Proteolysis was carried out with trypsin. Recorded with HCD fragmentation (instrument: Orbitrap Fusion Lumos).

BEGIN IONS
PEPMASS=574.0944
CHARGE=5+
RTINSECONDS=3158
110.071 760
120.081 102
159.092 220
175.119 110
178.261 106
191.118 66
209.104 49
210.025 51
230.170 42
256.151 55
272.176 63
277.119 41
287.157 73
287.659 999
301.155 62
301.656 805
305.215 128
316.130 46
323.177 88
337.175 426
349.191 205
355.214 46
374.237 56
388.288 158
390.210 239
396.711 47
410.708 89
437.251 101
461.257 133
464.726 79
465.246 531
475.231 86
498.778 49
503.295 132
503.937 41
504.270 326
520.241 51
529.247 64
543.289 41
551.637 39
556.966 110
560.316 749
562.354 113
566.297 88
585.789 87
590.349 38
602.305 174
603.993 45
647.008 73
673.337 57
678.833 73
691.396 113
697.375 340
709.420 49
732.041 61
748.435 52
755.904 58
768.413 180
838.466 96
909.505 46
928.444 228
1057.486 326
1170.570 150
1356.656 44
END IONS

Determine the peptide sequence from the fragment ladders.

The 5+ precursor ion, m/z 574.0944, has neutral mass 2865.436 Da.

y series, C-terminal residue first, counted from water plus a proton (19.018):
y1 175.119: +156.101 = R
y 390.210: +215.091 = tentatively N + T, or Q + S, order unknown
y 503.295: +113.085 = L/I
y 560.316: +57.021 = G
y 697.375: +137.059 = H
y 768.413: +71.038 = A
y 928.444: +160.031 = C(+57.02)
y 1057.486: +129.042 = E
y 1170.570: +113.084 = L/I
y 1356.656: +186.086 = W
Remaining mass between the last y ion and MH+: 1509.79 = an unresolved gap

Reading the b ions from the N-terminus, with a proton (1.007) as the start:
b1 465.246: +464.239 = C(+57.02) with the terminal +304.21
b2 602.305: +137.059 = H
b3 673.337: +71.032 = A

Between the cleavages of b 673.337 and y 1356.656, by the precursor mass: 837.46 = an unresolved gap

So far the sequence reads (tmtpro)-C(cam)HA(837.46 Da)WLEC(cam)AHGL(215.091 Da)R, with masses in place of the unread parts. L = Leu or Ile.

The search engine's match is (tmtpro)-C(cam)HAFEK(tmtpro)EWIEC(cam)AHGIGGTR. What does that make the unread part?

- FEK(tmtpro)E: calculated 837.456, observed 837.46
- GGT: calculated 215.091, observed 215.091
The whole peptide comes to 2865.430 Da, against 2865.436 measured.

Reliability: 99%
Marked peaks: 175.119 = y1 | 390.210 = y4 | 503.295 = y5 | 560.316 = y6 | 697.375 = y7 | 349.191 = y7^2 | 768.413 = y8 | 928.444 = y9 | 464.726 = y9^2 | 1057.486 = y10 | 529.247 = y10^2 | 1170.570 = y11 | 585.789 = y11^2 | 1356.656 = y12 | 678.833 = y12^2 | 732.041 = y16^3 | 465.246 = b1 | 602.305 = b2 | 301.656 = b2^2 | 673.337 = b3 | 337.175 = b3^2 | 410.708 = b4^2 | 475.231 = b5^2 | 461.257 = b6^3 | 755.904 = b7^2 | 504.270 = b7^3 | 566.297 = b8^3 | 603.993 = b9^3 | 647.008 = b10^3 | 543.289 = y6-17 | 520.241 = y10-18^2 | 437.251 = a1 | 209.104 = internal HA | 277.119 = internal FE | 316.130 = internal EW | 562.354 = internal EK(tmtpro) | 691.396 = internal EK(tmtpro)E | 709.420 = internal FEK(tmtpro) | 748.435 = internal K(tmtpro)EW | 838.466 = internal FEK(tmtpro)E | 110.071 = Imm-H | 120.081 = Imm-F | 159.092 = Imm-W | 305.215 = tag ion